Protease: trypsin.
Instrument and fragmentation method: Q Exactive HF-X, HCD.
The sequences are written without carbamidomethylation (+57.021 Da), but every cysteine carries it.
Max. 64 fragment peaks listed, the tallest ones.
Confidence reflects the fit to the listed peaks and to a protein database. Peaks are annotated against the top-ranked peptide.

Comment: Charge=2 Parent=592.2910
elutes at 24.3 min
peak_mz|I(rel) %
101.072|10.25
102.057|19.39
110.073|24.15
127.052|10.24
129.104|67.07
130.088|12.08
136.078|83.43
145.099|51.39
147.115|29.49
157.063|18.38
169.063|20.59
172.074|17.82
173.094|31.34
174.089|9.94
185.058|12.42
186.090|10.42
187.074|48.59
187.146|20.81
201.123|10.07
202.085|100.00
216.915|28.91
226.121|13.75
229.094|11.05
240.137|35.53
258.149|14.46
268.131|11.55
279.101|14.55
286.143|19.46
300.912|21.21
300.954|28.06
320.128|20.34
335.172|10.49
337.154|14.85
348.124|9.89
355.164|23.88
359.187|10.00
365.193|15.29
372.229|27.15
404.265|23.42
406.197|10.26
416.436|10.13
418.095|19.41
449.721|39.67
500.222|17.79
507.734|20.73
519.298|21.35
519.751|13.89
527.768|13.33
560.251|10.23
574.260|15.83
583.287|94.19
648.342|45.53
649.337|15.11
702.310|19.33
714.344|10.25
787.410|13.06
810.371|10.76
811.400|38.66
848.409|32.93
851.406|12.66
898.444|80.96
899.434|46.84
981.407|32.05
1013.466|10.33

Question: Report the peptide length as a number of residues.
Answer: It contains 10 residues.

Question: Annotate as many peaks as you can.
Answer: 147.115 -> y1 +K, 404.265 -> y3 +RT, 519.298 -> y4 +D, 648.342 -> y5 +E, 811.400 -> y6 +Y, 406.197 -> y6^2, 898.444 -> y7 +S, 449.721 -> y7^2, 527.768 -> y9^2 +GV, 187.074 -> b2 +EG, 286.143 -> b3 +V, 129.104 -> y1-H2O, 130.088 -> y1-NH3, 169.063 -> b2-H2O, 268.131 -> b3-H2O, 355.164 -> b4-H2O, 102.057 -> a1, 258.149 -> a3, 583.287 -> p-H2O^2, 136.078 -> imm(Y)

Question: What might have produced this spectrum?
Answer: EGVSYEDRTK
P(correct): 99%
Alternative assignments: nothing close

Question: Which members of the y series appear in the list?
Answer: y1, y3, y4, y5, y6, y7 and y9.

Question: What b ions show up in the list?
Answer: b2 and b3.

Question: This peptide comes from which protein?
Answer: Endolytic murein transglycosylase (mltG, A0AAW9K061, Carnobacterium maltaromaticum), residues 266 to 275.

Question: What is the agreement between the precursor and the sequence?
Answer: A theoretical m/z of 592.2831 puts the error at +13.3 ppm.